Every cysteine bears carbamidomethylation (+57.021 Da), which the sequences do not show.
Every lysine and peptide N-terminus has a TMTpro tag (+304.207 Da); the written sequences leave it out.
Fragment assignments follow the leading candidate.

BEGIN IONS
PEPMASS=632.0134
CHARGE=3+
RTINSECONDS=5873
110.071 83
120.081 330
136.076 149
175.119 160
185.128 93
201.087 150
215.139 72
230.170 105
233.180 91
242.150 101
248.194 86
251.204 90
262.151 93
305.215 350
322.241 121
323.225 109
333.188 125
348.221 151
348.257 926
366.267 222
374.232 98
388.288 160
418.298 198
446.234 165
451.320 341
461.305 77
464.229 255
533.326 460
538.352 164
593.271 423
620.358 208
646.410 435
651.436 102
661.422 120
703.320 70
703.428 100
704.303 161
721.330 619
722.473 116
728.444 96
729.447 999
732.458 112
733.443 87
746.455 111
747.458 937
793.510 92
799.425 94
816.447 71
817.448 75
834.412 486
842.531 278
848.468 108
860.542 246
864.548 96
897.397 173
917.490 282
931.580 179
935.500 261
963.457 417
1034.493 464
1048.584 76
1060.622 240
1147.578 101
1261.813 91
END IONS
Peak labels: 175.119 -> y1+ +R; 262.151 -> y2+ +S; 333.188 -> y3+ +A; 464.229 -> y4+ +M; 593.271 -> y5+ +E; 721.330 -> y6+ +Q; 834.412 -> y7+ +L; 963.457 -> y8+ +E; 1034.493 -> y9+ +A; 1147.578 -> y10+ +L; 418.298 -> b1+ +L; 533.326 -> b2+ +D; 646.410 -> b3+ +L; 747.458 -> b4+ +T; 860.542 -> b5+ +L; 931.580 -> b6+ +A; 1060.622 -> b7+ +E; 703.320 -> y6-H2O+; 704.303 -> y6-NH3+; 729.447 -> b4-H2O+; 842.531 -> b5-H2O+; 185.128 -> int(LA); 201.087 -> int(AE); 215.139 -> int(LT); 242.150 -> int(LQ); 305.215 -> cleaved tag
Peptide call: LDLTLAELQEMASR 0.99
PTMs: only the fixed ones; Elemental formula: C75[13C]7H141N19[15N]2O27S; Calculated mass: 1893.0202 Da; Precursor error: -1.0 ppm; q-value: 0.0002; Protein match: Tumor protein p53 binding protein, 2 (Tp53bp2, A0A8I6AMB5); Protein positions: 133-146; Order not fixed by the main ion series: none

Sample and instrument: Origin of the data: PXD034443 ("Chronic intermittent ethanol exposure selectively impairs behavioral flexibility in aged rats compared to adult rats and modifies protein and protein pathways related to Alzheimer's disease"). The sample analysed here came from Rattus norvegicus. Sample details: material: hippocampus; time: aged (70 weeks old at start); tmt mix: ethanol gavage and water gavage rats; fraction: 4. The peptides come from proteins digested with trypsin. Tandem mass spectra were obtained on Q Exactive HF.